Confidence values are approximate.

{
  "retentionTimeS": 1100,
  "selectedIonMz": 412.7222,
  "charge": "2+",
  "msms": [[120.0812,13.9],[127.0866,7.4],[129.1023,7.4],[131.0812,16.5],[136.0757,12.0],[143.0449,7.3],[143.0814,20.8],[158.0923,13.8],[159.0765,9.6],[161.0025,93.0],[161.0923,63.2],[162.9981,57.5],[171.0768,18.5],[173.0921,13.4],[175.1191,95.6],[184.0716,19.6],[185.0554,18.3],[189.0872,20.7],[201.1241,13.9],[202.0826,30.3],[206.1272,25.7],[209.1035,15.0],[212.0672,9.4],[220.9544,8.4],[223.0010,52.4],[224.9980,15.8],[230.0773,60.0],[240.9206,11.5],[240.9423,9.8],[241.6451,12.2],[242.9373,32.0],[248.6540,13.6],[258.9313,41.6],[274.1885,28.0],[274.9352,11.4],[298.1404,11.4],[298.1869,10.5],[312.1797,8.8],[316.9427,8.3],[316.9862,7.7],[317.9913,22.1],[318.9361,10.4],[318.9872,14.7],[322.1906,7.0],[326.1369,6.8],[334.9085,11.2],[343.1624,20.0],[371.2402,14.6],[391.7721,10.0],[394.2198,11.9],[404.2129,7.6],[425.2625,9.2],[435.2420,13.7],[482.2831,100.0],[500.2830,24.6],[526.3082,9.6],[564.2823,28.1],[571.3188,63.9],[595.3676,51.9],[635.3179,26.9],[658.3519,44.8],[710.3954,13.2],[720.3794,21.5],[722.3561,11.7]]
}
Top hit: NDLAHVR (prob. 0.95)
PTMs: none
Formula: C34H57N13O11
Mass error: -0.2 ppm
Explained intensity: 31%
Bond coverage: 5 of 6
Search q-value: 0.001
Organism: Salpingoeca rosetta
Measured neutral mass: 823.430 Da
Ion assignments: {"y(1)-NH3": 158.0923, "y(1)": 175.1191, "a(2)": 202.0826, "b(2)-H2O": 212.0672, "b(2)": 230.0773, "y(4)^2": 241.6451, "y(2)": 274.1885, "y(5)^2": 298.1869, "b(3)-NH3": 326.1369, "b(3)": 343.1624, "y(3)-NH3": 394.2198, "parent-NH3^2": 404.2129, "y(4)": 482.2831, "y(5)": 595.3676, "y(6)": 710.3954}

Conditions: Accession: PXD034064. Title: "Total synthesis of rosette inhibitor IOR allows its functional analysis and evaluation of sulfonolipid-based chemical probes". Digestion was done with trypsin.